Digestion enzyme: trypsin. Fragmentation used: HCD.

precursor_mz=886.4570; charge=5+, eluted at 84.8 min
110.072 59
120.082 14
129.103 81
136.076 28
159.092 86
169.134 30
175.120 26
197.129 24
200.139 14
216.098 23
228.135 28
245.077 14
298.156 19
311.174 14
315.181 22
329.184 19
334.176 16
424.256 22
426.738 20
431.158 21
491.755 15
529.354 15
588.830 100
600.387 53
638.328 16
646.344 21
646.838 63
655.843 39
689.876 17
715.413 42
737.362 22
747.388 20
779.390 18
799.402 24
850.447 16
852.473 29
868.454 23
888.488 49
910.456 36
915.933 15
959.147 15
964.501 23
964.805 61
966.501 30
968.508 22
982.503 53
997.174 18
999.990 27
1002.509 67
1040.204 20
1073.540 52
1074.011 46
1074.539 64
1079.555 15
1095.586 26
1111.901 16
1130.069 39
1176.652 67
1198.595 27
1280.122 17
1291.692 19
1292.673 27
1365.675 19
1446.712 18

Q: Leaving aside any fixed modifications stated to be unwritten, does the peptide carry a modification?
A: No, nothing to report.

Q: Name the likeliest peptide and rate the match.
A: EDWKPVLNINTIIYGLYHLFTEPNHEDPLNHDAAAVLR (99%)

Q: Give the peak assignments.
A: {"y1": 175.120, "y5": 529.354, "y6": 600.387, "y7": 715.413, "y8": 852.473, "y8^2": 426.738, "y9": 966.501, "y11": 1176.652, "y11^2": 588.830, "y12": 1291.692, "y12^2": 646.344, "y14^2": 779.390, "y18^2": 999.990, "y19^2": 1073.540, "y20^2": 1130.069, "y21^2": 1198.595, "y21^3": 799.402, "y22^2": 1280.122, "y24^3": 910.456, "y25^2": 1446.712, "y25^3": 964.805, "y26^3": 1002.509, "y27^3": 1040.204, "y29^3": 1111.901, "b2": 245.077, "b3": 431.158, "b7": 868.454, "b8": 982.503, "b8^2": 491.755, "b9": 1095.586, "b11^2": 655.843, "b14^2": 850.447, "b6-H2O": 737.362, "b8-H2O": 964.501, "b11-H2O": 1292.673, "b11-H2O^2": 646.838, "internal PV-CO": 169.134, "internal PV": 197.129, "internal LN-CO": 200.139, "internal NT": 216.098, "internal LN": 228.135, "internal INT-H2O": 311.174, "internal WK": 315.181, "internal INT": 329.184, "internal IYG": 334.176, "internal PVLN": 424.256, "H immonium": 110.072, "F immonium": 120.082, "Y immonium": 136.076, "W immonium": 159.092}

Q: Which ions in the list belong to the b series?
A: b2, b3, b7, b8, b9, b11 and b14.

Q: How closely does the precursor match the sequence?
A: Calculation gives m/z 886.4541, hence an error of +3.3 ppm.

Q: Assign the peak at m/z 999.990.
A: Peak m/z 999.990 -> y18^2: the last 18 residues (TEPNHEDPLNHDAAAVLR), charge 2+.